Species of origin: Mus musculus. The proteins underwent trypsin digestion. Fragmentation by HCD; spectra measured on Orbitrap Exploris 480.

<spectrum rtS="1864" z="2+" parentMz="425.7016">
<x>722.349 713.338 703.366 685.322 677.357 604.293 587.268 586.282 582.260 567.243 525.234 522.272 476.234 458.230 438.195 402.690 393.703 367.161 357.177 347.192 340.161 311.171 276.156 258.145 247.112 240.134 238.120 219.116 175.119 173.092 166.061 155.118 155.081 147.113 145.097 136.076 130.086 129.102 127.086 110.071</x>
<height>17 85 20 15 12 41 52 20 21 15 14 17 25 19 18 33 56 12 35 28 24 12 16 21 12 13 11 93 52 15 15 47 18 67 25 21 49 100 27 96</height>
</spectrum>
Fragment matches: 147.113 = y1 +K, 276.156 = y2 +E, 347.192 = y3 +A, 476.234 = y4 +E, 604.293 = y5 +Q, 703.366 = y6 +V, 247.112 = b2 +M(+15.99)V, 129.102 = y1-18, 130.086 = y1-17, 258.145 = y2-18, 586.282 = y5-18, 587.268 = y5-17, 311.171 = b3-64, 219.116 = a2, 393.703 = precursor-64^2+, 357.177 = internal-VQE
Putative peptide: M(+15.99)VQEAEK
Estimated probability: 0.90
Other possibilities: QVEAM(+15.99)EK (confidence 0.05)
The fragments do not clearly separate these candidates.
Modifications: oxidation on M1 | Monoisotopic mass: 849.3902 Da | Intensity explained: 50% | Observed mass: 849.389 Da | Residues whose order the peaks leave open: none